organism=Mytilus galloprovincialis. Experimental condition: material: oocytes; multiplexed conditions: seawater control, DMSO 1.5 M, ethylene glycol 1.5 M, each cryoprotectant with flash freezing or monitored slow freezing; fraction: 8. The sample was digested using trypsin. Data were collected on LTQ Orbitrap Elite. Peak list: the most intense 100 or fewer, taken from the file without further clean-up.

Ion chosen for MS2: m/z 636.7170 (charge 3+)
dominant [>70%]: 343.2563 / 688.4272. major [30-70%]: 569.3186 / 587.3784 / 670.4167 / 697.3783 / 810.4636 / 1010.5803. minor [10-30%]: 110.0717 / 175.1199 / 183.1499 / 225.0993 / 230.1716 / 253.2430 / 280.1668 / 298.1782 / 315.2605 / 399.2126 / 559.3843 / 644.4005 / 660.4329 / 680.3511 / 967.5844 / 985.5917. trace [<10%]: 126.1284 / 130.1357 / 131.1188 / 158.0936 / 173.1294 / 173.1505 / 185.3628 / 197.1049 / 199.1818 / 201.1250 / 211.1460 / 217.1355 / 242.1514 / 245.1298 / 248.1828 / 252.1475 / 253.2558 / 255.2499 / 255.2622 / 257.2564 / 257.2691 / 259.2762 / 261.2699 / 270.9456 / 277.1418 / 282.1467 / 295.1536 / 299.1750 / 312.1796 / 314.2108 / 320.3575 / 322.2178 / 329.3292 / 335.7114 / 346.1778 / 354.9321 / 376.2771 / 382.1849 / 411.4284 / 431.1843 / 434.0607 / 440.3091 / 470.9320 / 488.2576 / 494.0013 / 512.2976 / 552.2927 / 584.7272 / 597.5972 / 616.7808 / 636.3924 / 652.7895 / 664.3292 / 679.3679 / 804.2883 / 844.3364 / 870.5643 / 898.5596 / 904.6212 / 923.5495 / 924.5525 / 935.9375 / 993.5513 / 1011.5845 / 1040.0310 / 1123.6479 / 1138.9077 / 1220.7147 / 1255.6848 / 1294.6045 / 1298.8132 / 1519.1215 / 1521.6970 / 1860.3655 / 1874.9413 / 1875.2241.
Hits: {"[TMT6plex]-LPFTPISLLQGISHR": "99%"}
Chemical formula: C86[13C]4H147N22[15N]O22
Precursor error: +5.0 ppm
Matched intensity: 79%
Backbone bonds with an ion: 13 of 14
Source protein: Calcium load-activated calcium channel (MGAL_10B007166, A0A8B6GC52)
Location: 113-127
Organism: Mytilus galloprovincialis
Residues the ladder does not order: P5-I6
Identified fragments: 175.12 = y1; 312.18 = y2; 399.21 = y3; 512.30 = y4; 569.32 = y5; 697.38 = y6; 810.46 = y7; 923.55 = y8; 1010.58 = y9; 1220.71 = y11; 343.26 = b1; 440.31 = b2; 587.38 = b3; 688.43 = b4; 898.56 = b6; 985.59 = b7; 158.09 = y1-NH3; 295.15 = y2-NH3; 382.18 = y3-NH3; 552.29 = y5-NH3; 679.37 = y6-H2O; 680.35 = y6-NH3; 993.55 = y9-NH3; 670.42 = b4-H2O; 967.58 = b7-H2O; 315.26 = a1; 559.38 = a3; 660.43 = a4; 870.56 = a6; 173.13 = int(IS-CO); 183.15 = int(PI-CO); 197.10 = int(SH-CO); 201.13 = int(IS); 211.15 = int(PI); 217.14 = int(PF-CO); 225.10 = int(SH); 242.15 = int(LQ); 245.13 = int(PF); 280.17 = int(PIS-H2O); 298.18 = int(PIS); 299.18 = int(LQG); 314.21 = int(ISL); 346.18 = int(PFT); 110.07 = imm(H); 230.17 = tag ion; 126.13 = tag reporter; 130.14 = tag reporter; 924.55 = y8 M+1; 1011.58 = y9 M+1